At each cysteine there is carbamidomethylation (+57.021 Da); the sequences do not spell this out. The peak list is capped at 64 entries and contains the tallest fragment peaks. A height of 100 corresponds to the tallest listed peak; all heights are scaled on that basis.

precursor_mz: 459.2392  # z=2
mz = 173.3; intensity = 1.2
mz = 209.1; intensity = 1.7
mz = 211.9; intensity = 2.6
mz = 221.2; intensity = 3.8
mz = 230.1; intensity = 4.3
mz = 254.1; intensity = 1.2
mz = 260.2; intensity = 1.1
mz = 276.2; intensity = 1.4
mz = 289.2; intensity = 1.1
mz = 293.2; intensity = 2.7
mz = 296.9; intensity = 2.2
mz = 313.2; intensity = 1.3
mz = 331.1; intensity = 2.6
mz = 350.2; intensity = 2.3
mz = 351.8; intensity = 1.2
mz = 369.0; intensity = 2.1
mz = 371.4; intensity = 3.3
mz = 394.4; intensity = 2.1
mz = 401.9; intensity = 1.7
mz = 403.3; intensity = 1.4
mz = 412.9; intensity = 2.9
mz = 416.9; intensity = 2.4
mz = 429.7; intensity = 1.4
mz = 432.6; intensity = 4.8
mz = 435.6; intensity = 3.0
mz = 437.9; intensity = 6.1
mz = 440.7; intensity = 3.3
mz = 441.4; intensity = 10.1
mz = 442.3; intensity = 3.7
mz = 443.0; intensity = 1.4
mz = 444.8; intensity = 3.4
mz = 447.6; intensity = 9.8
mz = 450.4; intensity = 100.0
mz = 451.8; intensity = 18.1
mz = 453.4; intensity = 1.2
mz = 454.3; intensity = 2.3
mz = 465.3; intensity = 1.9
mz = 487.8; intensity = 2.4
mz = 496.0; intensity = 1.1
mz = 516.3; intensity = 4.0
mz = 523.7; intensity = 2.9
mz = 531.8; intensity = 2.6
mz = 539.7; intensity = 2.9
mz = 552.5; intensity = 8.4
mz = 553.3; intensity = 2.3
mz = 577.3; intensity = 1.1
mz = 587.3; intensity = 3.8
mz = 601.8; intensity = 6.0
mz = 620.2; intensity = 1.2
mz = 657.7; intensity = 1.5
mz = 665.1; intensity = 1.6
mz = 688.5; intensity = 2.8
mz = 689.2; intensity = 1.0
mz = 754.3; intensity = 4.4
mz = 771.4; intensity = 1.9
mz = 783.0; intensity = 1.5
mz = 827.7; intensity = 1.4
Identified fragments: 516.3 (y4) | 587.3 (y5) | 688.5 (y6) | 230.1 (b2) | 331.1 (b3) | 754.3 (b7-NH3) | 450.4 (p-H2O²⁺)
Possible sequences:
1. DNTAQQIK (60%)
Measured neutral mass: 916.464 Da

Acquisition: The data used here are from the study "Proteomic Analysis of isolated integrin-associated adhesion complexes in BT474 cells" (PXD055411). The sample material stems from Homo sapiens. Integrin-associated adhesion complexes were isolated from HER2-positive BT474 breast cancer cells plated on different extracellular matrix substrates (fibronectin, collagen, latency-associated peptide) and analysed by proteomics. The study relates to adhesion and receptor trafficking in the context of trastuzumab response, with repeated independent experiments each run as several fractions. Sample details: strain: BT474; material: isolated integrin-associated adhesion complexes. Spectra from LTQ FT. Fragment tolerance: 0.5 m/z.